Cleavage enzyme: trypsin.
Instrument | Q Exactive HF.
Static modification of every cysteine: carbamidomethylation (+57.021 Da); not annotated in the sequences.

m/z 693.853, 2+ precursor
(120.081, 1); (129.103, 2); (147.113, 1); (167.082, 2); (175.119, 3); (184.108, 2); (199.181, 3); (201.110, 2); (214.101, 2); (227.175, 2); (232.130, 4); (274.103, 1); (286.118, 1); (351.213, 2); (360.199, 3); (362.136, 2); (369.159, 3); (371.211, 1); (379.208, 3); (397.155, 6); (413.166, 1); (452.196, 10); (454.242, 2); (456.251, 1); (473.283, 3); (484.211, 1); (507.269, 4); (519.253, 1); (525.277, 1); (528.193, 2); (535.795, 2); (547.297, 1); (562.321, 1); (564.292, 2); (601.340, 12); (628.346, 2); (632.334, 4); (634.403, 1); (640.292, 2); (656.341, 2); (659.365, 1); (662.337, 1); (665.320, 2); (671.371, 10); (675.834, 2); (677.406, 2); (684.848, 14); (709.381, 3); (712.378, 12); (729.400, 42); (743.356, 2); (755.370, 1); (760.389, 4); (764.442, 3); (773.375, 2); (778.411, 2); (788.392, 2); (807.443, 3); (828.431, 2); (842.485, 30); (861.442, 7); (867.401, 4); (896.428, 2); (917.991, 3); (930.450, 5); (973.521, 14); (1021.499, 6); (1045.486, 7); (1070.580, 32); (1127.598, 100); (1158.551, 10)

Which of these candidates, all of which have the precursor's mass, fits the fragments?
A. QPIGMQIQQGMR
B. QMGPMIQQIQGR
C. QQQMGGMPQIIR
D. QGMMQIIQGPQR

B - QMGPMIQQIQGR. Ion types: b and y; matched: 1 for A, 10 for B, 1 for C and 4 for D.

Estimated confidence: 0.99
Fragment matches:
175.119 y1
360.199 y3
397.155 b4-NH3
473.283 y4
528.193 b5-NH3
535.795 y9++
601.340 y5
640.292 b6-H2O
684.848 prec-H2O++
712.378 y6-NH3
729.400 y6
842.485 y7
973.521 y8
1070.580 y9
1127.598 y10